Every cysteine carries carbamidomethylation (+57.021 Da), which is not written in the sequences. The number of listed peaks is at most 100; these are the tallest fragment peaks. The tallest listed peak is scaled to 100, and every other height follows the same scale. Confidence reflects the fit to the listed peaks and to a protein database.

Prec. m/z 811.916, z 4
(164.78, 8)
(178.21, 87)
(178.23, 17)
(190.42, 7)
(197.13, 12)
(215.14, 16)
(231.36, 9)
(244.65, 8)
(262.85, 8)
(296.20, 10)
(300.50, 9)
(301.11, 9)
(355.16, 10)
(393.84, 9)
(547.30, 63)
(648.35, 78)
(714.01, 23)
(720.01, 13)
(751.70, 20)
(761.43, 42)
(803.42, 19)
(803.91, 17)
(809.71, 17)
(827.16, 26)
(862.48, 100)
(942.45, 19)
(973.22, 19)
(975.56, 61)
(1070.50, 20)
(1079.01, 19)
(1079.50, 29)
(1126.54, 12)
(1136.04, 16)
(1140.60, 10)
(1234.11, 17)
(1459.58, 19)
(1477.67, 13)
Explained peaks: {"197.13": "internal PV", "215.14": "internal LT", "301.11": "b3", "547.30": "y4", "648.35": "y5", "761.43": "y6", "862.48": "y7", "975.56": "y8", "1070.50": "b18-NH3^2", "1079.01": "b18^2", "1126.54": "b19-H2O^2", "1234.11": "b21-NH3^2", "1459.58": "b12-NH3"}
First choice: QGDVECQRTECIKPVVQEILTITPFQR
Confidence: 0.90
Other possibilities: -
Modifications: only the fixed ones
Elemental formula: C139H230N40O45S2
Calculated monoisotopic mass: 3243.6380 Da
Intensity explained: 53%
Backbone bonds with an ion: 7 of 26
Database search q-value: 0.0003
Order not shown by the fragments: Q1-D3, V4-E18, P24-R27

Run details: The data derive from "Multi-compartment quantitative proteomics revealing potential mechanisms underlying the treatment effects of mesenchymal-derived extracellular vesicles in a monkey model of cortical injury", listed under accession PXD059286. The sample was prepared from Macaca mulatta. Sample details: material: depleted plasma; health: cortical injury of primary motor cortex; time: 14 days after injury (before second infusion). Protein digestion was performed with trypsin. Spectra were acquired by HCD fragmentation; the instrument was Orbitrap Fusion Lumos.